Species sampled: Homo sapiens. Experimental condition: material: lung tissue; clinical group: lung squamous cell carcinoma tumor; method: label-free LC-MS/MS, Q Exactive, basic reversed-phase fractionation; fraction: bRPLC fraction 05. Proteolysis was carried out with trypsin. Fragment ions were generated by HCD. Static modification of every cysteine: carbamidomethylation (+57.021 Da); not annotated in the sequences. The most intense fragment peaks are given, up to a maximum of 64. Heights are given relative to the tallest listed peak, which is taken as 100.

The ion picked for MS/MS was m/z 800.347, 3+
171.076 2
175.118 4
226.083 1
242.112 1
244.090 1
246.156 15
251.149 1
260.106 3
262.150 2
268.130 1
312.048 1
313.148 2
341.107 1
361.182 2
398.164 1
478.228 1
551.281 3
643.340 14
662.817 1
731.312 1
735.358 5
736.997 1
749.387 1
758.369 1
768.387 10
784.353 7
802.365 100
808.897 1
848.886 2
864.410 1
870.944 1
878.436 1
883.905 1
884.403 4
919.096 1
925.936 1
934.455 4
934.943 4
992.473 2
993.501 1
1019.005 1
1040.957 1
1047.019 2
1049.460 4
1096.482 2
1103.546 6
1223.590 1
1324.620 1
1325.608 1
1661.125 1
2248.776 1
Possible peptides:
1) [+43.0058]-MQNDTAENETTEKEEKSESR (90%)
Intensity explained: 9%; Source protein: Caldesmon (CALD1, Q05682); Residues the ladder does not order: M1-T5, A6-K13, E15-K16, S17-E18
Peak annotations: 1103.546 = y9-H2O+, 735.358 = y6+, 175.118 = y1+, 262.150 = y2+, 883.905 = y15++, 864.410 = y7+, 478.228 = y4+